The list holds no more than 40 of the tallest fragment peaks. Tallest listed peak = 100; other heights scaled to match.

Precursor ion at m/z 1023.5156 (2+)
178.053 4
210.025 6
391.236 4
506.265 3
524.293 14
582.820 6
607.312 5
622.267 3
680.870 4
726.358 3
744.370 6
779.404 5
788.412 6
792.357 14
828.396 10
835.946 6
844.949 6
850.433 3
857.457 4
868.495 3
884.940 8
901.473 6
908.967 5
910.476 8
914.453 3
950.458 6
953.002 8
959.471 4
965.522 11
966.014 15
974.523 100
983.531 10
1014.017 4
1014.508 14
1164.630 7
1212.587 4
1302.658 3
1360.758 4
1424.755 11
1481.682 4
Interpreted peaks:
391.236: y3 +IMK
506.265: y4 +D
607.312: y5 +T
744.370: y6 +H
857.457: y7 +L
1424.755: y12
622.267: b5
1302.658: b11
828.396: b14++ +HTD
884.940: b15++ +I
950.458: b16++ +M
726.358: y6-H2O
524.293: b5-H3PO4
779.404: b14-H3PO4++
835.946: b15-H3PO4++
901.473: b16-H3PO4++
974.523: precursor-H3PO4++
1014.508: precursor-H2O++
First choice: ALRNS(+79.97)PKNEVLHTDIMK (confidence 99%)
Mods: phosphorylation on S5; Elemental formula: C84H145N26O29PS; Precursor error: +1.8 ppm; Share of listed intensity explained: 60%; Bonds covered: 8 of 16; Protein match: BRD4-interacting chromatin-remodeling complex-associated protein-like (Bicral, Q8CHH5); Species: Mus musculus; Neutral mass: 2045.017 Da; Stretches of unproven order: A1-S5, P6-V10

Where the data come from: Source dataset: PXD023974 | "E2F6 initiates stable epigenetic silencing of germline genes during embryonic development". Derived from Mus musculus. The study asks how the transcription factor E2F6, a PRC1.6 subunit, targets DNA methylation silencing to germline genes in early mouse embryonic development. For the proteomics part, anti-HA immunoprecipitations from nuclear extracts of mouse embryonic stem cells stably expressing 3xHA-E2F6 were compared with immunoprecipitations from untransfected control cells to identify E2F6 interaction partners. Experimental condition: strain: E14TG2a embryonic stem cells; material: nuclear extract; genotype: 3xHA-E2F6 expressing; treatment: anti-HA immunoprecipitation. Which instrument? Q Exactive Plus.